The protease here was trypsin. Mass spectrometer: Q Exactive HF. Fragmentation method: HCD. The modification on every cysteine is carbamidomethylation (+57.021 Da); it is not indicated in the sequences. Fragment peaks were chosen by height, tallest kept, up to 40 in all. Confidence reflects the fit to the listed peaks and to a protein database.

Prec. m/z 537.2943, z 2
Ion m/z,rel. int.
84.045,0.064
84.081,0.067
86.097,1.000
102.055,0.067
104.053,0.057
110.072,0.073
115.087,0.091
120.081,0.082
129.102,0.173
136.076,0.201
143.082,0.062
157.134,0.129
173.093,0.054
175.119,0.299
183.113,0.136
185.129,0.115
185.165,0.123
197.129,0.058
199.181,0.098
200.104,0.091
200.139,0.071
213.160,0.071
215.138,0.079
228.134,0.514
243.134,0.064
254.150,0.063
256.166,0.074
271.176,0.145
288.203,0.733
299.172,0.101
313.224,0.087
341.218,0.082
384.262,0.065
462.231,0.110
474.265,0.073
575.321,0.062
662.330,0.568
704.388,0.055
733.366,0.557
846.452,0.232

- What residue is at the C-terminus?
  R = arginine.

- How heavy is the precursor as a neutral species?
  The calculation (m/z − 1.00728) × 2 returns 1072.574 Da.

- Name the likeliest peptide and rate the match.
  1) AGVLAGMADLR (99%)

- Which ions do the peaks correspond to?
  86.097 [L/I immonium], 288.203 [y2], 662.330 [y6], 733.366 [y7], 228.134 [b3], 175.119 [y1], 846.452 [y8], 271.176 [y2-NH3], 157.134 [int. LA-CO], 185.165 [int. VL-CO], 185.129 [int. LA], 313.224 [a4], 341.218 [b4], 474.265 [y4], 200.139 [a3], 213.160 [int. VL], 104.053 [M immonium]

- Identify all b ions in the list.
  b3 and b4.

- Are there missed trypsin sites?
  The peptide contains none.